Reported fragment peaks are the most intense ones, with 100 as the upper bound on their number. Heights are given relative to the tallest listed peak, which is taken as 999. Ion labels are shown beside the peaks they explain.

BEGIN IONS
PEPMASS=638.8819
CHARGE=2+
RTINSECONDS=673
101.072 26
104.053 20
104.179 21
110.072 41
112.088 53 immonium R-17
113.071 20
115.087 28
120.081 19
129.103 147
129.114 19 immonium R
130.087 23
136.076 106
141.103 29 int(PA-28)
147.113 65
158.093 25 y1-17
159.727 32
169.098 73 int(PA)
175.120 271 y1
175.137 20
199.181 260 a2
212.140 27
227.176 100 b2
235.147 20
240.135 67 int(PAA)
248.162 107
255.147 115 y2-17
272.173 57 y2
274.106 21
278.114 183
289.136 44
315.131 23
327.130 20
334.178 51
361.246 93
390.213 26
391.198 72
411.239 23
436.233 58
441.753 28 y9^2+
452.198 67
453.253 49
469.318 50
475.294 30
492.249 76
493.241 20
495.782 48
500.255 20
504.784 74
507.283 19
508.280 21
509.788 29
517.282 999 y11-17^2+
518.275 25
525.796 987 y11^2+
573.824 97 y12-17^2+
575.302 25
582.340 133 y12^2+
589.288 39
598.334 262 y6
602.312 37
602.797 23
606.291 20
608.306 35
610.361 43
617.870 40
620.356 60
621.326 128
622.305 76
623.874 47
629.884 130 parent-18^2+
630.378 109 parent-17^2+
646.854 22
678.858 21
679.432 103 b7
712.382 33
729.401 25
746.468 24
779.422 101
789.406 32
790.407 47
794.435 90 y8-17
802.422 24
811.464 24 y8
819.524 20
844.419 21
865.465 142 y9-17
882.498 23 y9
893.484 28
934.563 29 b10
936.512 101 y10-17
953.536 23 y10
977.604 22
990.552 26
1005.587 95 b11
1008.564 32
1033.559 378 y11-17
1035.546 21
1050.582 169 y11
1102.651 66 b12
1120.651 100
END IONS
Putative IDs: {"ILPAAGRPASAPR": "99%"}
PTMs: none; Theoretical neutral mass: 1275.7412 Da; Share of listed intensity explained: 62%; Taxon: Nitratidesulfovibrio vulgaris

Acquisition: The study's record names Nitratidesulfovibrio vulgaris str. Hildenborough and Methanococcus maripaludis S2. Recorded for this sample: material: whole cells; medium: CCMA medium, anaerobic, 37 °C; time: stationary phase. The protein sample was treated with trypsin for digestion. Peptides were fragmented with HCD and the spectra were recorded on Orbitrap Exploris 480.